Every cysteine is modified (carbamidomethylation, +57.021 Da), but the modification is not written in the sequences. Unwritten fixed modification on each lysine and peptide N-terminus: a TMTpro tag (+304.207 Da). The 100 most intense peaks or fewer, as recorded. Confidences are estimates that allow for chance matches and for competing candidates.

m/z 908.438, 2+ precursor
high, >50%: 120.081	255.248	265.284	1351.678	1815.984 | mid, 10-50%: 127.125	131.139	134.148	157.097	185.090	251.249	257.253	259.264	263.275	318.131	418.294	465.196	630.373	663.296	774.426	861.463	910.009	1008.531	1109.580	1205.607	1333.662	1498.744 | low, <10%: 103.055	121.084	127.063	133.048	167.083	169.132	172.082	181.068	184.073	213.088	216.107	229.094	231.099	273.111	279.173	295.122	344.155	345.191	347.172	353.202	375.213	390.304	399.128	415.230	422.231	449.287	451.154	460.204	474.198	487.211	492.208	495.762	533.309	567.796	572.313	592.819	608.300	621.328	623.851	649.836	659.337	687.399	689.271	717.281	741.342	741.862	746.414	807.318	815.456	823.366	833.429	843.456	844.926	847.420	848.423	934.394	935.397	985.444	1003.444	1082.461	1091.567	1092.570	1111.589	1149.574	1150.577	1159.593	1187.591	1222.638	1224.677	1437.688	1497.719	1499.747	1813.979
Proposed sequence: LPDGSSFTNQFPSD, confident
PTMs: only the fixed ones
Molecular formula: C74[13C]7H119N17[15N]2O28
Cleavages seen: 9 of 13
Species: Cricetulus griseus
Matched peaks: imm. F (120.081), imm. F iso1 (121.084), reporter ion (127.125), reporter ion (131.139), reporter ion (134.148), y3 (318.131), int TNQ (344.155), a1 (390.304), b1 (418.294), y4 (465.196), b3 (630.373), b4 (687.399), b5 (774.426), b6-H2O (843.456), b6 (861.463), b7 (1008.531), b8-H2O (1091.567), b8-H2O iso1 (1092.570), b8 (1109.580), b9-H2O (1205.607), b10-H2O (1333.662), b10 (1351.678), b11 (1498.744), b11 iso1 (1499.747)

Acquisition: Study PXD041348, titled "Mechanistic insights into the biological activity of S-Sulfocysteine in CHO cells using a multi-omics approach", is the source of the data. Species: Cricetulus griseus. Recorded for this sample: run type: fraction series; strain: CHO-K1 GS; material: cells; extract: tryptic peptides, high pH reversed-phase fraction; fraction: fraction 2. The sample was digested using trypsin. Instrument used: timsTOF Pro.